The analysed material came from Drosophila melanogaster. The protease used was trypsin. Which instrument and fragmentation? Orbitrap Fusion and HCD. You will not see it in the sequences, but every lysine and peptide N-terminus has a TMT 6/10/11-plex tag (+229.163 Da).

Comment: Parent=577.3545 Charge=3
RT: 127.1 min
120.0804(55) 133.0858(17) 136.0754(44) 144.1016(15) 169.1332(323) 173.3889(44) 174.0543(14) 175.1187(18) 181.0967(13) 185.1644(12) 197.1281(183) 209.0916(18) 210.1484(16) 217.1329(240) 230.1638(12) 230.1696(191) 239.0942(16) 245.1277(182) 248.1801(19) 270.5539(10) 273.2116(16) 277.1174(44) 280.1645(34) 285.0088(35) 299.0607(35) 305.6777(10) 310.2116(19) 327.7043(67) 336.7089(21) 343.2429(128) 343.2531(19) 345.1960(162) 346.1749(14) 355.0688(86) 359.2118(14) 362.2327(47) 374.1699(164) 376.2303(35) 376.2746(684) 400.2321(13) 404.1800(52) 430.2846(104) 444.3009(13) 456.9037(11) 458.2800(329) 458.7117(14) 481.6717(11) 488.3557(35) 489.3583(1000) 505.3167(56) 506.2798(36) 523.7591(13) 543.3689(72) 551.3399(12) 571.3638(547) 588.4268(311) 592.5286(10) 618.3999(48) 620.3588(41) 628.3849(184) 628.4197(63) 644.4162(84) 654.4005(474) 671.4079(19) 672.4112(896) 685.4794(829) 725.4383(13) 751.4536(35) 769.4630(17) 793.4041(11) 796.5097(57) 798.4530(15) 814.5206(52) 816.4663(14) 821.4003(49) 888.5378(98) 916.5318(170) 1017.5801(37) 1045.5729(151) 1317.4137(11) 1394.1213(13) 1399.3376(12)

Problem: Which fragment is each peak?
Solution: 489.3583 [y2], 672.4112 [b4], 685.4794 [y4], 376.2746 [y1], 571.3638 [b3], 654.4005 [b4-H2O], 458.2800 [b2], 169.1332 [internal PV-CO], 588.4268 [y3], 217.1329 [internal PF-CO], 230.1696 [intact tag], 197.1281 [internal PV], 245.1277 [internal PF], 916.5318 [b6], 374.1699 [internal PFE], 345.1960 [b1], 1045.5729 [b7], 343.2429 [y4++], 430.2846 [a2], 888.5378 [a6], 644.4162 [a4], 543.3689 [a3], 796.5097 [y5-H2O], 120.0804 [imm F], 814.5206 [y5], 277.1174 [internal FE], 1017.5801 [a7], 751.4536 [b5-H2O], 310.2116 [internal PVL], 769.4630 [b5], 346.1749 [internal TPF]

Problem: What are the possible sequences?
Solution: {"DLLTPFEPVLK": "very strong, 99%"}

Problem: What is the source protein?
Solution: IP17403p (Tmep, A1A714), residues 258 to 268.

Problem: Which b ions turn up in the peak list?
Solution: b1, b2, b3, b4, b5, b6 and b7.